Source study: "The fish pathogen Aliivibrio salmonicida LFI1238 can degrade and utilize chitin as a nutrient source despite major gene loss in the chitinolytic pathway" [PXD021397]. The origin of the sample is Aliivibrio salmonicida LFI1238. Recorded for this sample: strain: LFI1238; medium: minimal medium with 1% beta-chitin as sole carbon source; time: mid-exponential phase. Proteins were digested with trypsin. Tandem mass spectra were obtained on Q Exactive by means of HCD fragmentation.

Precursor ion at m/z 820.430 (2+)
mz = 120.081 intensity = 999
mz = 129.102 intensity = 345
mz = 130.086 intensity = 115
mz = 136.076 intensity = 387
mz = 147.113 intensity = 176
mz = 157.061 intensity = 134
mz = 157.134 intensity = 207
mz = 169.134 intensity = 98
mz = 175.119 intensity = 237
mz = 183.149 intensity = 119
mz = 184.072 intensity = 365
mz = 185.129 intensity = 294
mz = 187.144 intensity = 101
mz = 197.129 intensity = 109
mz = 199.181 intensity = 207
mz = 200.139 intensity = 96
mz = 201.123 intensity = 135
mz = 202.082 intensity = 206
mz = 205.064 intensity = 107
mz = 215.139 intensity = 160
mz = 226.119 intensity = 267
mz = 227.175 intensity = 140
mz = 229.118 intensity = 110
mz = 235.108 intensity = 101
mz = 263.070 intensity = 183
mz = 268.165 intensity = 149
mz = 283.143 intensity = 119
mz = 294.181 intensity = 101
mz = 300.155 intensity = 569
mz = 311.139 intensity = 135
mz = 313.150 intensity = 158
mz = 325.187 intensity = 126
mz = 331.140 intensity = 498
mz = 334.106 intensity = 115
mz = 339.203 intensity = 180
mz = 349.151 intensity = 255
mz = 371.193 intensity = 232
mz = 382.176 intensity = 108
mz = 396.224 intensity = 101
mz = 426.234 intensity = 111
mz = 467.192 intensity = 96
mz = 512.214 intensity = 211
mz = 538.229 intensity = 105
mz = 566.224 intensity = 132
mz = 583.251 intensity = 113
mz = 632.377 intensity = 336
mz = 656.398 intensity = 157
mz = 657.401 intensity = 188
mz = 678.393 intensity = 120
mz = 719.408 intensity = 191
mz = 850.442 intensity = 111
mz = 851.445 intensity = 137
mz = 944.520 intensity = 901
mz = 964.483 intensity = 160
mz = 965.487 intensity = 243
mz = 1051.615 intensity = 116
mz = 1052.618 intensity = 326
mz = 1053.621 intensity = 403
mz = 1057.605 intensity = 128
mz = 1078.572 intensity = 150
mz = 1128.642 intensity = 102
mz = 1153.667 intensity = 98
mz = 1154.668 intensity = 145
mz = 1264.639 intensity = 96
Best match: [Carbamidomethyl]-GSFYALPQSPQLFK
Probability correct: 70%
Observed mass: 1638.845 Da
Peaks accounted for:
147.113: y(1)+
294.181: y(2)+
632.377: y(5)+
719.408: y(6)+
944.520: y(8)+
1057.605: y(9)+
1128.642: y(10)+
202.082: b(2)+
349.151: b(3)+
512.214: b(4)+
583.251: b(5)+
129.102: y(1)-H2O+
130.086: y(1)-NH3+
184.072: b(2)-H2O+
331.140: b(3)-H2O+
313.150: PQS internal
339.203: LPQ internal
382.176: FYA internal
426.234: LPQS internal
120.081: F immonium
136.076: Y immonium